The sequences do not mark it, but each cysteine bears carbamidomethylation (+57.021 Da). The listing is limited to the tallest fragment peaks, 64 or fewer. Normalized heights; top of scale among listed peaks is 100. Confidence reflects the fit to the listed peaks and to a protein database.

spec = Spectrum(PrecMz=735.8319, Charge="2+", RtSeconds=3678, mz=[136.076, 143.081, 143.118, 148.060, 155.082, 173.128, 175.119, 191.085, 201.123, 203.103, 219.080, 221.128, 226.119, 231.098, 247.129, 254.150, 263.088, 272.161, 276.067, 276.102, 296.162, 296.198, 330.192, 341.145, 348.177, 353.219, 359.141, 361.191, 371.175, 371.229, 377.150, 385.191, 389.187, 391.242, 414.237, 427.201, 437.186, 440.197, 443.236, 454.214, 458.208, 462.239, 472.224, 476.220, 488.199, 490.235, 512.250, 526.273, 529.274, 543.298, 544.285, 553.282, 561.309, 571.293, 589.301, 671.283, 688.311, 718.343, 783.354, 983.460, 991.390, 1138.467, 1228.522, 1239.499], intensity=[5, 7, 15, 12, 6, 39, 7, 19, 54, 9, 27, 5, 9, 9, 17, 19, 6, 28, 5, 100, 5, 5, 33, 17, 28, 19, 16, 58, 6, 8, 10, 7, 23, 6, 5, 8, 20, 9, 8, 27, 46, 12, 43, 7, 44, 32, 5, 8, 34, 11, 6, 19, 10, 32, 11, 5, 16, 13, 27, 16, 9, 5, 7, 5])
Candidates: {"KNDMQAPPTPGADE": 0.90}
Mods: none | Chemical formula: C60H95N17O24S | Calculated monoisotopic mass: 1469.6457 Da | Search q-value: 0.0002 | Source protein: NADH-quinone oxidoreductase subunit E (nuoE, P9WIV5) | Neutral mass: 1469.649 Da
Peak labels:
148.060 → y1
263.088 → y2
488.199 → y5
783.354 → y8
1228.522 → y12
688.311 → b6
983.460 → b9
226.119 → b2-NH3
341.145 → b3-NH3
671.283 → b6-NH3

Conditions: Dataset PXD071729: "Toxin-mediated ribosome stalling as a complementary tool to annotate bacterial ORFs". The biological material was derived from Mycobacterium tuberculosis H37Rv. Proteins were proteolysed with trypsin. Instrument: Orbitrap Eclipse.